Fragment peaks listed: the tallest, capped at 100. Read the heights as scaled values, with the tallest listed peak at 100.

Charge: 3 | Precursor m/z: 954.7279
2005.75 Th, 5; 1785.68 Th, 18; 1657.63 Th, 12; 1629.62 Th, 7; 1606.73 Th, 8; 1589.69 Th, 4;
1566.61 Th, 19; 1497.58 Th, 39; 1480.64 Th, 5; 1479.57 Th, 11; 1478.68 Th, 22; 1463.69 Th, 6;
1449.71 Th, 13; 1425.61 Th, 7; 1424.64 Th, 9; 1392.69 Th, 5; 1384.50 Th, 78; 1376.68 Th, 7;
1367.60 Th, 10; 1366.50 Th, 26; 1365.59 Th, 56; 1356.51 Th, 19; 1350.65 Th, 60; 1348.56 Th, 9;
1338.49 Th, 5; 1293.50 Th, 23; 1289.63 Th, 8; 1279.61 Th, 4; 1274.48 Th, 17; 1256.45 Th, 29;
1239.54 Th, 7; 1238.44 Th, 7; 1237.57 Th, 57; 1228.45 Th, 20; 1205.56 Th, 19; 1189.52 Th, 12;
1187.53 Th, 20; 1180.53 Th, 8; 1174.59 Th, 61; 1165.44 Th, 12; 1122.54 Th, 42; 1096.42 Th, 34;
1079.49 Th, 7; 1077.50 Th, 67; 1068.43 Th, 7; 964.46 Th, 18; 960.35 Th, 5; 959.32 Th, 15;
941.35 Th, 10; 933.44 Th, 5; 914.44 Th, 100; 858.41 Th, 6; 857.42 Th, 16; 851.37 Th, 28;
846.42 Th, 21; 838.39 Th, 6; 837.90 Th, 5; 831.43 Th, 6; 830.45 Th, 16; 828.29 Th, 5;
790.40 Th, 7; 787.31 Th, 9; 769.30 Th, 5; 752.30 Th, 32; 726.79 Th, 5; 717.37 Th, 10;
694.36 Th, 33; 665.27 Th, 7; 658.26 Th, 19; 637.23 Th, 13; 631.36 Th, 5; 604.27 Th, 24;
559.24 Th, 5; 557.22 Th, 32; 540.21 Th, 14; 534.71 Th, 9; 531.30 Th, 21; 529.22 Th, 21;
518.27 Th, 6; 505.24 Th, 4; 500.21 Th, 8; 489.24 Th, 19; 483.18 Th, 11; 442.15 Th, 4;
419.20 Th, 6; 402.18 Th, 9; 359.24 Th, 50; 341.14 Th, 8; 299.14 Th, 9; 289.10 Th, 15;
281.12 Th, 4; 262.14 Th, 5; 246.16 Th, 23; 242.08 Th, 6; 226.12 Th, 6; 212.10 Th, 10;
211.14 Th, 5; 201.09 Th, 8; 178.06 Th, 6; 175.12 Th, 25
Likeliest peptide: C[Pyro-carbamidomethyl]LYHTEGDHC[Carbamidomethyl]QLC[Carbamidomethyl]QYGYYGDALR (moderate)
Fragment matches:
914.44 y8
1384.50 b11
1077.50 y9
1365.59 y11
359.24 y3
1497.58 b12
1096.42 b9
694.36 y6
557.22 b4
1256.45 b10
1366.50 b11-H2O
175.12 y1
1478.68 y12
529.22 a4
531.30 y5
1187.53 y10-H2O
1228.45 a10
1205.56 y10
658.26 b5
1356.51 a11
1785.68 b14
857.42 y7
289.10 int. C[Carbamidomethyl]Q
1657.63 b13
1479.57 b12-H2O
941.35 b8-H2O
787.31 b6
1348.56 y11-NH3
402.18 int. C[Carbamidomethyl]QL
1606.73 y13
1068.43 a9
1629.62 a13
1238.44 b10-H2O
769.30 b6-H2O
2005.75 b16
1589.69 y13-NH3

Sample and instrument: The sample derives from Cricetulus griseus. Sample conditions: strain: CHO cells; material: cells; extract: membrane fraction. The protease used was trypsin. Instrument used: Q Exactive HF. Where isotope peaks gave a fragment's charge, it was converted to its singly charged m/z.